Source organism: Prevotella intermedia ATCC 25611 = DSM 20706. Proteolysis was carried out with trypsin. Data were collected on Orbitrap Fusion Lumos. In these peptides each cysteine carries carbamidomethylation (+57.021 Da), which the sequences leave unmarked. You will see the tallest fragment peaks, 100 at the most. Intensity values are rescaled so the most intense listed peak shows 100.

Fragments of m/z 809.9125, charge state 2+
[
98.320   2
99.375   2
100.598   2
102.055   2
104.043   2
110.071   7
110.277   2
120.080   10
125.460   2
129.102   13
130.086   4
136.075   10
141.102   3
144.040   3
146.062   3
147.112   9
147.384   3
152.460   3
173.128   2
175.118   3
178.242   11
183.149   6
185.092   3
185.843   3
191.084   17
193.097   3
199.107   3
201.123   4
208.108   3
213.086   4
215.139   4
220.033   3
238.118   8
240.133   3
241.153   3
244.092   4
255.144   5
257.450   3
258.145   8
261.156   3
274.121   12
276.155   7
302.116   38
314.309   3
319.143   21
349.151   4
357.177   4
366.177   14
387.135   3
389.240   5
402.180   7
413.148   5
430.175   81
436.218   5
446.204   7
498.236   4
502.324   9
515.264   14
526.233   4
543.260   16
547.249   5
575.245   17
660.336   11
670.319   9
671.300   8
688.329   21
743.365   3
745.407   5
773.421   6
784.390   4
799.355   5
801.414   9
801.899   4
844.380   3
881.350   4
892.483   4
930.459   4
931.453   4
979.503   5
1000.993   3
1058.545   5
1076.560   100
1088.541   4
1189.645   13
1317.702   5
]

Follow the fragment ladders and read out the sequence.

The precursor appears at m/z 809.9125 with charge 2+; its neutral mass is 1617.810 Da.

y ladder, starting at 19.018 for water plus a proton, read from the C-terminus:
y1 147.112: +128.094 = K
y2 276.155: +129.043 = E
y3 389.240: +113.085 = L/I
y4 502.324: +113.084 = L/I
y6 745.407: +243.083 = possibly D + Q, or E + N, or G + W (order not shown)
y7 892.483: +147.076 = F
y8 979.503: +87.020 = S
y9 1076.560: +97.057 = P
y10 1189.645: +113.085 = L/I
y11 1317.702: +128.057 = Q
Gap between the last y ion and the whole peptide (MH+): 301.12 = possibly D + W (order not shown)

b-ion ladder, read starting at the N-terminus, from a single proton (1.007):
b2 302.116: +301.109 = possibly D + W (order not shown)
b3 430.175: +128.059 = Q
b4 543.260: +113.085 = L/I

Putting the steps together: (301.109 Da)QLPSF(243.083 Da)LLEK. This is not a full sequence. Leu and Ile weigh the same, so both are written L.

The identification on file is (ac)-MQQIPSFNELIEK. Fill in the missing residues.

The gap of 301.109 is (ac)-MQ, calculated 301.110.
The gap of 243.083 is NE, calculated 243.086.
Its calculated mass is 1617.807 Da, and the precursor gives 1617.810.

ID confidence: secure, 99%
Peak identities:
102.055	immonium E
120.080	immonium F
129.102	y1-H2O
130.086	y1-NH3
146.062	a1
147.112	y1
185.092	internal PS
244.092	internal NE
258.145	y2-H2O
274.121	a2
276.155	y2
302.116	b2
349.151	internal SFN
357.177	internal NEL
389.240	y3
402.180	a3
413.148	b3-NH3
430.175	b3
446.204	internal PSFN
502.324	y4
515.264	a4
526.233	b4-NH3
543.260	b4
575.245	internal PSFNE
688.329	internal PSFNEL
745.407	y6
892.483	y7
979.503	y8
1058.545	y9-H2O
1076.560	y9
1189.645	y10
1317.702	y11